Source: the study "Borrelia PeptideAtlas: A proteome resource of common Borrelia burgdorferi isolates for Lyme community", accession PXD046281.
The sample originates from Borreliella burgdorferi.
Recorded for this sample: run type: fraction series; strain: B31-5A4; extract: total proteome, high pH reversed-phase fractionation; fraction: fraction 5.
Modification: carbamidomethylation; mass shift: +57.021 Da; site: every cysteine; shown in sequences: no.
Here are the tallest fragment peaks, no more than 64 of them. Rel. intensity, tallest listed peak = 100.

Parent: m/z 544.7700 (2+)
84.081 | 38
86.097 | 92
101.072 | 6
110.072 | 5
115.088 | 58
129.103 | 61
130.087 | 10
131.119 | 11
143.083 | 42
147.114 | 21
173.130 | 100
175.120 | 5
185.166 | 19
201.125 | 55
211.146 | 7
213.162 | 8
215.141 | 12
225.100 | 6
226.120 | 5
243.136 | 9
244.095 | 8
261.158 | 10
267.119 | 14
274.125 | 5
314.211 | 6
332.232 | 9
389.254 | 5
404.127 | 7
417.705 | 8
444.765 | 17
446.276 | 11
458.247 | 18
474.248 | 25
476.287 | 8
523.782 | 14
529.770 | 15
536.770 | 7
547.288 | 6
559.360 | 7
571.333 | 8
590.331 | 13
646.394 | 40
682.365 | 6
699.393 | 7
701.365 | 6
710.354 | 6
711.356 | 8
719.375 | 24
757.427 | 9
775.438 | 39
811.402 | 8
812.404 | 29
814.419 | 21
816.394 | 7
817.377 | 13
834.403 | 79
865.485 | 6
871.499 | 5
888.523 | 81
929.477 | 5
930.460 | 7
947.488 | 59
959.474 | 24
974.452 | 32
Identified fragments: 84.081 is immonium K-NH3; 86.097 is immonium L/I; 129.103 is y1-H2O; 130.087 is y1-NH3; 147.114 is y1; 173.130 is a2; 201.125 is b2; 314.211 is b3; 757.427 is b7-H3PO4
Proposed peptide: ISILFS(ph)NSK, probability 75%; ISILFSNS(ph)K, probability 20%
Positional isomers that this scan does not fully resolve.
Observed mass: 1087.525 Da